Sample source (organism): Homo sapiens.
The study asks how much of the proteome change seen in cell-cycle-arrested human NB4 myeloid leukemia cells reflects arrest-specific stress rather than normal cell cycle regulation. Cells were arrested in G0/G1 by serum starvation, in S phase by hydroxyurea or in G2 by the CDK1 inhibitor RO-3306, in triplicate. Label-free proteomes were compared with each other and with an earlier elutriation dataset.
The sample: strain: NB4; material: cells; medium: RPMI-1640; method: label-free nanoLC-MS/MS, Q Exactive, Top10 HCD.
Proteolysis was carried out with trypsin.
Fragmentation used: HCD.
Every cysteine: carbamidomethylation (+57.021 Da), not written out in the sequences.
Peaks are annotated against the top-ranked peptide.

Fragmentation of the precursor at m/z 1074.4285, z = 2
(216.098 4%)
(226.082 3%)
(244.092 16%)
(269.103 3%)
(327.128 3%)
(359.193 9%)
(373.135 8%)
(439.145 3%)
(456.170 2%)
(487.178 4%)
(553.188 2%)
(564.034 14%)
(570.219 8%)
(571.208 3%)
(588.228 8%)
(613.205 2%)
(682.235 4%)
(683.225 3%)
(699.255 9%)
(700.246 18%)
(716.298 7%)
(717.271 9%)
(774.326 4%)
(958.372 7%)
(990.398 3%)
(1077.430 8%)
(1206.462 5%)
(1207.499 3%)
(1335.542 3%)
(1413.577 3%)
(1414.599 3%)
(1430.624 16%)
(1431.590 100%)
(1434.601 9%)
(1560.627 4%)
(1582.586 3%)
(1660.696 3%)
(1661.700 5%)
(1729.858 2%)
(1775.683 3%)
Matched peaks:
  359.193 y3
  774.326 y7
  990.398 y9
  1077.430 y10
  1206.462 y11
  1431.590 y14
  716.298 y14 2+
  1560.627 y15
  244.092 b2
  373.135 b3
  487.178 b4
  588.228 b5
  717.271 b6
  1413.577 y14-H2O
  226.082 b2-H2O
  570.219 b5-H2O
  699.255 b6-H2O
  700.246 b6-NH3
  216.098 a2
Match: NEENTEPGAESSENADDPN(deam)K
Match probability: 98%
Close rivals: none
Formula: C83H126N24O43
Backbone bonds with an ion: 10 of 19
Precursor neutral mass: 2146.842 Da
Residues the ladder does not order: N1-E2, P7-A9, S12-E13, N14-D17, P18-K20